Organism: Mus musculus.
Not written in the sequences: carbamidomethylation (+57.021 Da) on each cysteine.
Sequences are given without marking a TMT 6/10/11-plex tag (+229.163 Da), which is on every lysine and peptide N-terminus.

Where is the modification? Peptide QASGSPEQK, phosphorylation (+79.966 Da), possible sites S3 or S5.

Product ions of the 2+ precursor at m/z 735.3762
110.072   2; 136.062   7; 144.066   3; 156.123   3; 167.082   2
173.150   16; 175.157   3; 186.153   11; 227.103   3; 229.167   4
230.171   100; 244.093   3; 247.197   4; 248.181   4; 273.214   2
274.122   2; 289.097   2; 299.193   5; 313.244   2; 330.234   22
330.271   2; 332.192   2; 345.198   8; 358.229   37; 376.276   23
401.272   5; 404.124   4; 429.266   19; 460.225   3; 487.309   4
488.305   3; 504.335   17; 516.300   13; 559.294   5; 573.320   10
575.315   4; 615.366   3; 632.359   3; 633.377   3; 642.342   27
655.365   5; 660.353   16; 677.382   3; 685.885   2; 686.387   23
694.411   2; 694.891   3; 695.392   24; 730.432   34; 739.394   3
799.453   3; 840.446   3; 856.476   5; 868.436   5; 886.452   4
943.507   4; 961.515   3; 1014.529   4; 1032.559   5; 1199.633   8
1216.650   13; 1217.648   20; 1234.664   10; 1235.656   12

The modification resides on S5; written in full, QASGS[Phospho]PEQK. Supporting ion data: b3 at 516.300 and b4 at 573.320. Fit: S5, not S3.

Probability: 99%
Annotated peaks:
* 227.103 = internal PE
* 230.171 = intact tag
* 330.234 = a1
* 358.229 = b1
* 376.276 = y1
* 401.272 = a2
* 429.266 = b2
* 487.309 = y2-NH3
* 488.305 = a3
* 504.335 = y2
* 516.300 = b3
* 573.320 = b4
* 615.366 = y3-H2O
* 633.377 = y3
* 642.342 = b5-H3PO4
* 686.387 = p-H3PO4 2+
* 730.432 = y4
* 739.394 = b6-H3PO4
* 799.453 = y5-H3PO4
* 856.476 = y6-H3PO4
* 868.436 = b7-H3PO4
* 943.507 = y7-H3PO4